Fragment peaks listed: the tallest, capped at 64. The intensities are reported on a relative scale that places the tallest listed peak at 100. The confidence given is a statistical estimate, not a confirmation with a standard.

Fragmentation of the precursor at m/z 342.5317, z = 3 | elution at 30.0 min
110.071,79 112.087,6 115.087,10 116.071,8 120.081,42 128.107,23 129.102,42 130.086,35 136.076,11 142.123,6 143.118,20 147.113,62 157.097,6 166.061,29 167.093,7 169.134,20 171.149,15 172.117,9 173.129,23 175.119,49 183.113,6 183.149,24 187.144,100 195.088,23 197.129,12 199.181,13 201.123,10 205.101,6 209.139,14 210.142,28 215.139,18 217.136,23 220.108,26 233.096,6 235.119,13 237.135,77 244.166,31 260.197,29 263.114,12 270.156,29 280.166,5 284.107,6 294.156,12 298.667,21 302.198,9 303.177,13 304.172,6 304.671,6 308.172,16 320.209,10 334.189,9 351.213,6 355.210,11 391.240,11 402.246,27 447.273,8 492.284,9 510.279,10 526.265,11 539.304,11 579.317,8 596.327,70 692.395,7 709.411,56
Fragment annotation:
- 147.113: y1 +K
- 260.197: y2 +L
- 391.240: y3 +M
- 492.284: y4 +T
- 579.317: y5 +S
- 692.395: y6 +I
- 237.135: b2 +VH
- 334.189: b3 +P
- 447.273: b4 +I
- 129.102: y1-H2O
- 130.086: y1-NH3
- 209.139: a2
- 110.071: immonium H
Best hit: VHPISTMLK (50%) / VHPISTMIK (50%)
These differ only by I and L, which have the same mass.

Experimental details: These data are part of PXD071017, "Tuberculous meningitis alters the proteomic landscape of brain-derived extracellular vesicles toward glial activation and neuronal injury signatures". The sample was obtained from Oryctolagus cuniculus. Peptides were produced with trypsin as the protease. Instrument = Orbitrap Exploris 240.